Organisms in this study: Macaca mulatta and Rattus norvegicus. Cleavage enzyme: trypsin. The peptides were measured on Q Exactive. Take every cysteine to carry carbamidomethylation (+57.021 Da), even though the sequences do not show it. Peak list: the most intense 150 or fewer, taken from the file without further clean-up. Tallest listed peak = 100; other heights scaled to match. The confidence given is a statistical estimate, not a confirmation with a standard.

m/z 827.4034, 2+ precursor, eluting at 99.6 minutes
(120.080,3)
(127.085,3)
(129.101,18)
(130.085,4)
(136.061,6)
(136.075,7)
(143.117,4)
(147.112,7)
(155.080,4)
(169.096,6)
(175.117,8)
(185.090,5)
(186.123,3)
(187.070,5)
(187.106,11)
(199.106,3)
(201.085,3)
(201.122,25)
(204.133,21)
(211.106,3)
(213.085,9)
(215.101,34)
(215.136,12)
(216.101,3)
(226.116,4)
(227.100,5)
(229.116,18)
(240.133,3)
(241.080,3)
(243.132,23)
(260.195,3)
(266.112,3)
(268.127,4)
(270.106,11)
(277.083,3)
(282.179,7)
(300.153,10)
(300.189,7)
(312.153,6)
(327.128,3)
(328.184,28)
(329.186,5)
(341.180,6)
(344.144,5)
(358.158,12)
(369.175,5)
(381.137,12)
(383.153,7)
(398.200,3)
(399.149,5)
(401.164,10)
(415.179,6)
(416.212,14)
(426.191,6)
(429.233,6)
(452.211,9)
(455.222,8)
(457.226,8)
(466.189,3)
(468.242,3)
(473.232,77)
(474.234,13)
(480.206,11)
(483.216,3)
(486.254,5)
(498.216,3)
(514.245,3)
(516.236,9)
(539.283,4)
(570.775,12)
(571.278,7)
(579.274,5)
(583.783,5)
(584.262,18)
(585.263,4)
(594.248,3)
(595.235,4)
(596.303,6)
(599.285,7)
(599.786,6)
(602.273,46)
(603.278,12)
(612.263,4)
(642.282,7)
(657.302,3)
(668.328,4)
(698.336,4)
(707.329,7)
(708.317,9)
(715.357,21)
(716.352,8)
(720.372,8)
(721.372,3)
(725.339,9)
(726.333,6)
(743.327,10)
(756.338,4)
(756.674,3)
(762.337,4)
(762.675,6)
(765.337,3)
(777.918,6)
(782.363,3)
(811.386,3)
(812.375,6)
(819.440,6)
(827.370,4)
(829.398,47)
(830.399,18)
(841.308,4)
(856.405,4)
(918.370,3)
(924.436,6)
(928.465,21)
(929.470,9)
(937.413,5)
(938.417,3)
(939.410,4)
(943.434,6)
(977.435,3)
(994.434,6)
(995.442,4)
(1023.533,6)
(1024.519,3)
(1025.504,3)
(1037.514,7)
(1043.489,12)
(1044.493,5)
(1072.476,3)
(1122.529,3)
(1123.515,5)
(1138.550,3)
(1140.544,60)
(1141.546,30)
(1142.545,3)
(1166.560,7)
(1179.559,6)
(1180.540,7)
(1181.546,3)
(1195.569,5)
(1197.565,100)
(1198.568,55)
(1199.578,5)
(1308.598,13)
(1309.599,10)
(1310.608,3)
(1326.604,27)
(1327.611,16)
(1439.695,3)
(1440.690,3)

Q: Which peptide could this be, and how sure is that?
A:
- VDIEGPDVNIEGPDGK	near certain, 99%

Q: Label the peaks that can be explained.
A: 127.085 (int GP-CO); 129.101 (y1-H2O); 130.085 (y1-NH3); 147.112 (y1); 155.080 (int GP); 185.090 (int PD-CO); 186.123 (y2-H2O); 187.070 (int EG); 187.106 (a2); 201.122 (int DI-CO); 204.133 (y2); 213.085 (int PD); 215.101 (b2); 215.136 (int IE-CO); 229.116 (int DI); 243.132 (int IE); 270.106 (int GPD); 300.153 (int IEG); 300.189 (a3); 312.153 (int PDV); 327.128 (int GPDG); 328.184 (b3); 329.186 (b3 isotope); 358.158 (int DIE); 369.175 (int GPDV); 398.200 (y4-H2O); 399.149 (int EGPD); 415.179 (int DIEG); 416.212 (y4); 429.233 (a4); 455.222 (y5-H2O); 457.226 (b4); 473.232 (y5); 474.234 (y5 isotope); 486.254 (a5); 514.245 (b5); 570.775 (y11++); 571.278 (y11++ isotope); 584.262 (y6-H2O); 585.263 (y6-H2O isotope); 599.285 (y12++); 599.786 (y12++ isotope); 602.273 (y6); 603.278 (y6 isotope); 698.336 (y7-NH3); 708.317 (b7-H2O); 715.357 (y7); 811.386 (y8-H2O); 812.375 (y8-NH3); 829.398 (y8); 830.399 (y8 isotope); 928.465 (y9); 929.470 (y9 isotope); 1043.489 (y10); 1044.493 (y10 isotope); 1122.529 (y11-H2O); 1123.515 (y11-NH3); 1140.544 (y11); 1141.546 (y11 isotope); 1142.545 (y11 2nd isotope); 1179.559 (y12-H2O); 1180.540 (y12-NH3); 1181.546 (y12-NH3 isotope); 1197.565 (y12); 1198.568 (y12 isotope); 1199.578 (y12 2nd isotope); 1308.598 (y13-H2O); 1309.599 (y13-H2O isotope); 1310.608 (y13-H2O 2nd isotope); 1326.604 (y13); 1327.611 (y13 isotope); 1439.695 (y14); 1440.690 (y14 isotope)

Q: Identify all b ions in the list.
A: b2, b3, b4 and b5.